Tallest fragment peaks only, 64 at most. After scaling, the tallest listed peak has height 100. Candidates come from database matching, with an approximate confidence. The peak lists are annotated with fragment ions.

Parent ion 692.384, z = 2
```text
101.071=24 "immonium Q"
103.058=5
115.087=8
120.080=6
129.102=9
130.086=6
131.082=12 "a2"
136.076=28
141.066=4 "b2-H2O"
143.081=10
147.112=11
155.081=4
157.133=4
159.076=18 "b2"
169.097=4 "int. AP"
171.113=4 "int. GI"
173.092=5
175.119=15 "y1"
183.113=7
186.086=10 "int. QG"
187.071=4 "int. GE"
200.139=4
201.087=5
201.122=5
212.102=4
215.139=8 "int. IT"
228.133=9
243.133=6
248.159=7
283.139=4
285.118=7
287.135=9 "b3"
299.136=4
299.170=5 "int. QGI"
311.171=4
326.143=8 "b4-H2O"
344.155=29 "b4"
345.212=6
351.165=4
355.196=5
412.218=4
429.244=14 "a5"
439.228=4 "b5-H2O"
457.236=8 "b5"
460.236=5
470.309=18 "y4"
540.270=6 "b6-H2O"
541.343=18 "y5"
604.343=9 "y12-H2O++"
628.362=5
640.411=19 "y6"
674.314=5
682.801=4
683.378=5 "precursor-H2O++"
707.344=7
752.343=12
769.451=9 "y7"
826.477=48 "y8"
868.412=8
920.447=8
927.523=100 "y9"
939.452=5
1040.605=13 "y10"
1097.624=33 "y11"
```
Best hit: SAQGITGEVAPVVR (prob. 0.99)
Mods: none | Elemental formula: C59H102N18O20 | Calculated mass: 1382.7518 Da | Matched intensity: 65% | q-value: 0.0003 | Protein match: BAT2 N-terminal domain-containing protein (AXG93_1487s1160, A0A176WN51) | Protein's organism: Marchantia polymorpha | Measured neutral mass: 1382.753 Da

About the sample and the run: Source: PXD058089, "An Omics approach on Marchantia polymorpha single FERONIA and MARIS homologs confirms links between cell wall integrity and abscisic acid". Sample from Marchantia polymorpha. Experimental condition: run type: fraction series; material: thallus with rhizoids; pooled conditions: Tak-1, Tak-2, Mpfer-1, Mpmri-1; extract: strong cation exchange fractionation; fraction: SCX fraction 5. Digestion of the proteins employed trypsin. Note that the data were acquired on Q Exactive Plus with HCD fragmentation.